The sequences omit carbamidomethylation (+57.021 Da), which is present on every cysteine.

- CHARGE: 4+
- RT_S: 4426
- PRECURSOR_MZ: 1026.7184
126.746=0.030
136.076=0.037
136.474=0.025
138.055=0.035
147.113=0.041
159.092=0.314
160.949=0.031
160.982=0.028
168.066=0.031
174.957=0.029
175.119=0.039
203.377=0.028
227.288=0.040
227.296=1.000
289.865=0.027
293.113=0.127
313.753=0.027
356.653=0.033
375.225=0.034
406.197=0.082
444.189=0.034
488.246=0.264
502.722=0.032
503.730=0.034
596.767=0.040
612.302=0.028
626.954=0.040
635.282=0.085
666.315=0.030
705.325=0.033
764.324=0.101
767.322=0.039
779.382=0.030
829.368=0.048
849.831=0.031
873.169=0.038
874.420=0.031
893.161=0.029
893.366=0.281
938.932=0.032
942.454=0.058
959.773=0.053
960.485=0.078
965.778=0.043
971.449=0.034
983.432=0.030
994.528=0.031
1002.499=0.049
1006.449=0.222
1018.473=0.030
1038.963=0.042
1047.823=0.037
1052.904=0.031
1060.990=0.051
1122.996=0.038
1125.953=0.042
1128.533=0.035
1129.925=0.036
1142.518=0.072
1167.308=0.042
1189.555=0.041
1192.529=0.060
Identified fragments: y1 at 175.119, y4 at 488.246, y5 at 635.282, y6 at 764.324, y7 at 893.366, y8 at 1006.449, y8^2+ at 503.730, y9 at 1192.529, y9^2+ at 596.767, b2 at 293.113, b3 at 406.197, b5 at 666.315, y7-CH4SO at 829.368, y8-CH4SO at 942.454, y9-CH4SO at 1128.533, b6-H2O at 705.325, b17-H2O^2+ at 938.932, b21-H2O^2+ at 1189.555, imm. Y at 136.076, imm. W at 159.092
Proposed peptide: EYLIM(+15.99)GLDGATYDLEGHPQYLLDSNSWIEEM(+15.99)PSER
ID confidence: probable
Chemical formula: C180H267N43O63S2; Precursor mass error: -0.2 ppm; Matched intensity: 44%; Bonds covered: 10 of 34; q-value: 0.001; Neutral mass: 4102.844 Da

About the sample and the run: The sample comes from Homo sapiens. Protease for the digest: trypsin. Peptides were fragmented with HCD and the spectra were recorded on Orbitrap Exploris 480.